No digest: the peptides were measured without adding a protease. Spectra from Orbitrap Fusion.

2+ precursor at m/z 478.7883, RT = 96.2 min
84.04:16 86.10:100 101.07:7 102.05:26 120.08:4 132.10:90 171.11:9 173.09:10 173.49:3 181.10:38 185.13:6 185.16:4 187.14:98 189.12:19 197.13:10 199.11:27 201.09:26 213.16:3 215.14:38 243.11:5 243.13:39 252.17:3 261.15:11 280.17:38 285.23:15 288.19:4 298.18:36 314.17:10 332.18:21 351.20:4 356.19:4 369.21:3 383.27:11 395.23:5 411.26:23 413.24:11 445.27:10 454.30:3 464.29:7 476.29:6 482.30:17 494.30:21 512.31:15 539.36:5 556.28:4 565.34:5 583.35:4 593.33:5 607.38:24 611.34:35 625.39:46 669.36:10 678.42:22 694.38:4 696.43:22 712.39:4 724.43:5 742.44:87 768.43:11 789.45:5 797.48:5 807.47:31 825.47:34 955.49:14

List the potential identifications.
TLPTVIAEL, probability 99%

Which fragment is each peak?
* 132.10 = y1
* 261.15 = y2
* 332.18 = y3
* 445.27 = y4
* 742.44 = y7
* 215.14 = b2
* 413.24 = b4
* 512.31 = b5
* 625.39 = b6
* 696.43 = b7
* 825.47 = b8
* 243.13 = y2-H2O
* 314.17 = y3-H2O
* 724.43 = y7-H2O
* 197.13 = b2-H2O
* 395.23 = b4-H2O
* 494.30 = b5-H2O
* 607.38 = b6-H2O
* 678.42 = b7-H2O
* 807.47 = b8-H2O
* 187.14 = a2
* 797.48 = a8
* 171.11 = internal PT-CO
* 173.09 = internal AE-CO
* 181.10 = internal PT-H2O
* 185.13 = internal IA
* 185.16 = internal VI-CO
* 199.11 = internal PT
* 201.09 = internal AE
* 213.16 = internal VI
* 280.17 = internal PTV-H2O
* 298.18 = internal PTV
* 411.26 = internal LPTV
* 482.30 = internal PTVIA
* 611.34 = internal PTVIAE
* 84.04 = imm E-H2O
* 86.10 = imm L/I
* 102.05 = imm E

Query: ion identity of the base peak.
The ion imm L/I gives the peak at m/z 86.10; it corresponds to the immonium ion of leucine or isoleucine.

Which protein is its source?
GPI ethanolamine phosphate transferase 3, catalytic subunit (PIGO, Q8TEQ8), residues 420 to 428.

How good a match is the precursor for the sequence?
theoretical_mz=478.7868; error=+3.2 ppm.